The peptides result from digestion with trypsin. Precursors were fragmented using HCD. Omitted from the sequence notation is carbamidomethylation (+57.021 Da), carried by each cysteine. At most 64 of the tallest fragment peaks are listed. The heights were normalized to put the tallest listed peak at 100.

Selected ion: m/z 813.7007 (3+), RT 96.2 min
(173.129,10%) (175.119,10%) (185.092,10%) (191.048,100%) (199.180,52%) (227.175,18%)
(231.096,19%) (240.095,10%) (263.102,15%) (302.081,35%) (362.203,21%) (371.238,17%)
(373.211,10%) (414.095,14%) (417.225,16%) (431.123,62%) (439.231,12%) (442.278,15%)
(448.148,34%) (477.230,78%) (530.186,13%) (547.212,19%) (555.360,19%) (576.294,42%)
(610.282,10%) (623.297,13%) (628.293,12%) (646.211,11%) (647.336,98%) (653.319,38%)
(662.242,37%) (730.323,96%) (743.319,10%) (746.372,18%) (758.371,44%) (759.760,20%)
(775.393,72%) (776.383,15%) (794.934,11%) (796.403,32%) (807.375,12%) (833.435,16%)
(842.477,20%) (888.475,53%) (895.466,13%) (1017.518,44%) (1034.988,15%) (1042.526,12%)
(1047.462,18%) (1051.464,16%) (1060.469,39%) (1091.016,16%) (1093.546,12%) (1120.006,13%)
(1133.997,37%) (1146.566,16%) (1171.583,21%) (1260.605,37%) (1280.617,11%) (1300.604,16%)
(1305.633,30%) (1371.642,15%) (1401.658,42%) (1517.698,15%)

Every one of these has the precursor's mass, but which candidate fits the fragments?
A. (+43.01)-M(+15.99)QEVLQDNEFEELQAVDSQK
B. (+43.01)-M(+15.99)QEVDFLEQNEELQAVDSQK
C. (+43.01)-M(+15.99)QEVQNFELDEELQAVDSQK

Answer: B, (+43.01)-M(+15.99)QEVDFLEQNEELQAVDSQK.

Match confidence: confident
Matched peaks:
362.203  y3
477.230  y4
576.294  y5
647.336  y6
775.393  y7
888.475  y8
1017.518  y9
1146.566  y10
1260.605  y11
1517.698  y13
191.048  b1
448.148  b3
547.212  b4
662.242  b5
758.371  y7-NH3
1371.642  y12-NH3
807.375  y14-NH3^2
302.081  b2-NH3
431.123  b3-NH3
530.186  b4-NH3
263.102  int. DF